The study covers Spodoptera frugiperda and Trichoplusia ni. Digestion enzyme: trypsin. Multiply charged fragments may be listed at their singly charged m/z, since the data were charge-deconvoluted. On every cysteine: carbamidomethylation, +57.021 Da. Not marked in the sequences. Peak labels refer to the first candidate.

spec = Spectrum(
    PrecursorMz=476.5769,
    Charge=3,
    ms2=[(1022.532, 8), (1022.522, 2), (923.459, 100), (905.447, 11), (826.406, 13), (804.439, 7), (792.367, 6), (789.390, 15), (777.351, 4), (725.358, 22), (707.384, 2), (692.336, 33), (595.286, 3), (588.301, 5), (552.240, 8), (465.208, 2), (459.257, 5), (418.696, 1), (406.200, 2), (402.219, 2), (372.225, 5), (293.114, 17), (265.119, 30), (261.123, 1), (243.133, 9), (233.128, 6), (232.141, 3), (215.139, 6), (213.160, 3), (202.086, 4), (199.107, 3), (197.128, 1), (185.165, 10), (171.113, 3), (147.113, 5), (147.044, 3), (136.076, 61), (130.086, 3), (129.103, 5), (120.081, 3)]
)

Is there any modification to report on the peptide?
None to report.

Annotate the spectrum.
147.113 [y1] | 372.225 [y3] | 459.257 [y4] | 588.301 [y5] | 725.358 [y6] | 826.406 [y7] | 923.459 [y8] | 1022.522 [y9] | 293.114 [b2] | 406.200 [b3] | 129.103 [y1-H2O] | 130.086 [y1-NH3] | 905.447 [y8-H2O] | 265.119 [a2] | 171.113 [int PT-CO] | 185.165 [int LV-CO] | 197.128 [int VP] | 199.107 [int PT] | 213.160 [int LV] | 215.139 [int EL-CO] | 243.133 [int EL] | 465.208 [int PTHE] | 552.240 [int PTHES] | 136.076 [Y immonium]

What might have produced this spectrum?
- YELVPTHESPQK | 0.99

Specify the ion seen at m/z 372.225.
At m/z 372.225 the ion is y3, which denotes the last 3 residues (PQK), charge 1+.

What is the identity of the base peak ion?
The signal at m/z 923.459 corresponds to y8, namely the last 8 residues (PTHESPQK), charge 1+.

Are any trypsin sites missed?
None were missed.

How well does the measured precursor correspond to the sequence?
theoretical_mz=476.5770; error=-0.3 ppm.